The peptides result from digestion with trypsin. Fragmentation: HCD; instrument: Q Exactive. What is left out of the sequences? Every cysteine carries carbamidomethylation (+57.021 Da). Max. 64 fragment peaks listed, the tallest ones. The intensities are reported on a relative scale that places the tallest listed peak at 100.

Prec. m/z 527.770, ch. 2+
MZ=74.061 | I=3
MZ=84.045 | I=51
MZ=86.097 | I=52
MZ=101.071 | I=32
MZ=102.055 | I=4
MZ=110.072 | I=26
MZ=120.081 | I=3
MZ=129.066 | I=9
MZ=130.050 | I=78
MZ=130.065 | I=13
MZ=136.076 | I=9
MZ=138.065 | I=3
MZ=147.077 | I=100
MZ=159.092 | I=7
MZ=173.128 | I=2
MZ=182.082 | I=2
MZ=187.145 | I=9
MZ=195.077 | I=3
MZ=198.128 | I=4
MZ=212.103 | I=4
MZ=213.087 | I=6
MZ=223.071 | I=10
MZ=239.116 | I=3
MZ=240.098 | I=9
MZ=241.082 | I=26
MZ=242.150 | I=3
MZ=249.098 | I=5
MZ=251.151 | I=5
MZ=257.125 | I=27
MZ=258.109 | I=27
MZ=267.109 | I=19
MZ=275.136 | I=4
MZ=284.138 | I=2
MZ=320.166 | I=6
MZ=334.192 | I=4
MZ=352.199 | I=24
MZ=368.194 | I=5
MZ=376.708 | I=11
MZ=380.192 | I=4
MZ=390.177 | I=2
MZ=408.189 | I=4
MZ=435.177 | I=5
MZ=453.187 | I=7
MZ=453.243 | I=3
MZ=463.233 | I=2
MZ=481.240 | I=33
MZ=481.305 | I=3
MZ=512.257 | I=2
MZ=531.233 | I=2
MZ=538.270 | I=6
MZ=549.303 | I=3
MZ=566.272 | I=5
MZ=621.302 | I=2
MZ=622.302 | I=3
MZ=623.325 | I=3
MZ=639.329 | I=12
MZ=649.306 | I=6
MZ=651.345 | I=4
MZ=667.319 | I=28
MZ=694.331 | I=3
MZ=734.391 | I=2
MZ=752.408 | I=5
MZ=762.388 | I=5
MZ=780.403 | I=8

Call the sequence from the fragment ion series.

The 2+ precursor at m/z 527.770 corresponds to a neutral mass of 1053.525 Da.

Stepping through the b ions from the N-terminus, beginning from a proton (1.007):
b(n) 352.199: +351.192 = a gap, left open
b(n) 481.240: +129.041 = E
b(n) 667.319: +186.079 = W
b(n) 780.403: +113.084 = L/I
Taking water and the last b ion from MH+ leaves 256.12 = tentatively Q + Q

What the steps support is [gap 351.192]EWL[gap 256.12]; they leave the rest open. Any L could be I.

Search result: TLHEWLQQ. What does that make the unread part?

TLH weighs 351.191, for the gap of 351.192.
QQ weighs 256.117, for the gap of 256.12.
The whole peptide comes to 1053.524 Da, against 1053.525 measured.

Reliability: confident
Assignments: 147.08 [y1] | 130.05 [y1-NH3] | 86.10 [imm(L/I)] | 84.05 [imm(E-H2O)] | 481.24 [b4] | 101.07 [imm(Q)] | 667.32 [b5] | 258.11 [y2-NH3] | 257.13 [y2-H2O] | 110.07 [imm(H)] | 352.20 [b3] | 267.11 [internal HE] | 639.33 [a5] | 129.07 [y1-H2O] | 187.15 [a2] | 780.40 [b6] | 453.19 [internal HEW] | 159.09 [imm(W)] | 649.31 [b5-H2O] | 566.27 [internal LHEW] | 435.18 [internal HEW-H2O] | 249.10 [internal HE-H2O] | 752.41 [a6] | 762.39 [b6-H2O] | 251.15 [internal LH] | 380.19 [internal LHE] | 275.14 [y2] | 102.06 [imm(E)] | 334.19 [b3-H2O] | 242.15 [internal LQ] | 453.24 [a4] | 74.06 [a1] | 239.12 [internal HE-CO] | 463.23 [b4-H2O]